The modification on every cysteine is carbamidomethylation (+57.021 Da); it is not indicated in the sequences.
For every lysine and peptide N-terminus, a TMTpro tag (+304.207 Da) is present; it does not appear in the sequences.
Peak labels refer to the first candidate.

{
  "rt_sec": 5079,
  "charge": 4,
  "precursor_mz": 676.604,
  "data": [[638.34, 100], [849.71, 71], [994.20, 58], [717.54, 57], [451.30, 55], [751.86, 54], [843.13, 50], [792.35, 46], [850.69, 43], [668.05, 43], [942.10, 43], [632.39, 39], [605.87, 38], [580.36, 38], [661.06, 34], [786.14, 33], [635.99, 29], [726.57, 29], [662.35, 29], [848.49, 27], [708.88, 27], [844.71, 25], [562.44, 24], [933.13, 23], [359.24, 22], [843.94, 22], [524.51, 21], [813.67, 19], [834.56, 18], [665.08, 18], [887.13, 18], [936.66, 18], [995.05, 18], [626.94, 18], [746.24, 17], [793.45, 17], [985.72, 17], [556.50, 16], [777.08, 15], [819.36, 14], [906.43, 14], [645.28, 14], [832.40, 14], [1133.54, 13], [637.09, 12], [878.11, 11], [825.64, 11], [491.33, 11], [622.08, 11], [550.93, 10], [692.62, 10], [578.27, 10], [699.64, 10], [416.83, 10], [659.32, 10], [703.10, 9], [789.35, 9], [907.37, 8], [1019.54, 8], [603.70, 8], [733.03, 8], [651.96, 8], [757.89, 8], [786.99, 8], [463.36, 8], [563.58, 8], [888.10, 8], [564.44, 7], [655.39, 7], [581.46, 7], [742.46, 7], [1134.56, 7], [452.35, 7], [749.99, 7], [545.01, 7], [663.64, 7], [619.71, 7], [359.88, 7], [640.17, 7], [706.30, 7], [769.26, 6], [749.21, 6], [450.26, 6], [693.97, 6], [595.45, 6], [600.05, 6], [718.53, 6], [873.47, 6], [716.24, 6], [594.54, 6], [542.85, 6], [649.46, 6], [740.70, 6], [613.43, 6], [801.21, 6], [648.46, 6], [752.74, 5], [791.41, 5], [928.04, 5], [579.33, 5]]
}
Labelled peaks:
- y(3)^2, 359.24
- y(4)^2, 416.83
- y(1), 451.30
- y(1) 13C, 452.35
- a(1), 463.36
- b(1), 491.33
- y(10)^3, 524.51
- y(11)^3 or y(2)-18, 562.44
- y(2), 580.36
- y(2) 13C, 581.46
- b(7)^2, 635.99
- y(13)^3, 638.34
- a(2), 649.46
- b(2)-18, 659.32
- y(8)^2, 661.06
- b(8)^2, 692.62
- y(3) or y(9)^2, 717.54
- b(15)^3, 751.86
- y(10)^2, 786.14
- b(3), 792.35
- b(3) 13C, 793.45
- b(10)^2, 813.67
- y(4), 832.40
- y(11)^2, 843.13
- b(11)-18^2, 878.11
- b(11)^2, 887.13
- b(4), 906.43
- b(4) 13C, 907.37
- b(12)^2, 936.66
- b(13)^2, 994.20
- b(5), 1019.54
- b(6), 1133.54
- b(6) 13C, 1134.56
Match: WWDNLNHLNQFVDHEK (confidence 0.99)
Mods: only the fixed ones
Calculated monoisotopic mass: 2702.3851 Da
Intensity explained: 47%
Bond coverage: 13 of 15
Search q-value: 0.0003
Source protein: Isopentenyl-diphosphate Delta-isomerase 1 (IDI1, Q13907)
Residues: 208-223
Measured neutral mass: 2702.387 Da
Residues whose order the peaks leave open: W2-D3, N9-Q10

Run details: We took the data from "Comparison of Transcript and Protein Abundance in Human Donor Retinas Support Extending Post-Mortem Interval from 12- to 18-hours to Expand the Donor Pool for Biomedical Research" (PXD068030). Sample organism: Homo sapiens. Experimental condition: material: retina (macular punch inferior to fovea); mixed in multiplex: post-mortem interval 12 h and 18 h, 7 donors; fraction: high pH fraction 32% acetonitrile. The protein sample was treated with trypsin for digestion. The instrument was Orbitrap Eclipse, and the fragmentation method was CID. The fragment scans are low resolution (about ±0.5 m/z).